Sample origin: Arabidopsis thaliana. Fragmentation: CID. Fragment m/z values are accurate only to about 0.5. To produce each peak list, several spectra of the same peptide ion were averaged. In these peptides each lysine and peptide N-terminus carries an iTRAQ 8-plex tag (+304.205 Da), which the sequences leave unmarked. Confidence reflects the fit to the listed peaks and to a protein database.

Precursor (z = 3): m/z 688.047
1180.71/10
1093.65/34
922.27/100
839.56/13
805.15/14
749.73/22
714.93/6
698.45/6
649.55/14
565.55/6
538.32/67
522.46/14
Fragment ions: 538.32: y2, 1093.65: b8, 1180.71: b9, 698.45: b12 2+, 649.55: y3-H2O
First choice: LGGLDAYVSGSAESK
Estimated confidence: tentative